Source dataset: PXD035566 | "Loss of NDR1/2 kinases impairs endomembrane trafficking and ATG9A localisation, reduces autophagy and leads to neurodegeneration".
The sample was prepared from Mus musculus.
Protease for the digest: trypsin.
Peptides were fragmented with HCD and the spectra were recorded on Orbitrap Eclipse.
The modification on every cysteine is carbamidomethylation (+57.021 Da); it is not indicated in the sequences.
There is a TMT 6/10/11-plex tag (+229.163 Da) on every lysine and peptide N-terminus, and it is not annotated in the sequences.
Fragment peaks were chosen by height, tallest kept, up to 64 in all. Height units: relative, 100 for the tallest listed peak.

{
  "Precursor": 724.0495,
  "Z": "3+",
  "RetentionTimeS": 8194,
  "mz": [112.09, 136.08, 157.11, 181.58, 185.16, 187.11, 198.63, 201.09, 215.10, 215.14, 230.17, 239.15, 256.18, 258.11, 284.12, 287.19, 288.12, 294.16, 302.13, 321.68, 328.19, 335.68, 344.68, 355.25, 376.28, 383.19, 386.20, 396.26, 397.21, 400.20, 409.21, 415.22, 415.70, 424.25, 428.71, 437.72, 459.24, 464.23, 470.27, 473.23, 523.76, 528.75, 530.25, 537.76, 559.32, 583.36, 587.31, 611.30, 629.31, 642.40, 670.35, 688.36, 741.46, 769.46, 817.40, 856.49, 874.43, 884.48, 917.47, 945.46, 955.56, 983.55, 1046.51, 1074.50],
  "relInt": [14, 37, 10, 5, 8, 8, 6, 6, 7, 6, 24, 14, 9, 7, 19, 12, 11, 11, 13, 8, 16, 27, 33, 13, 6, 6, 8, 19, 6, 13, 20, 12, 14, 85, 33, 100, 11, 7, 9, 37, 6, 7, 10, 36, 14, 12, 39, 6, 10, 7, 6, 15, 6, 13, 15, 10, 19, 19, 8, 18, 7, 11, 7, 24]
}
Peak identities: nothing assigned
What it could be: unassigned
Neutral mass: 2169.127 Da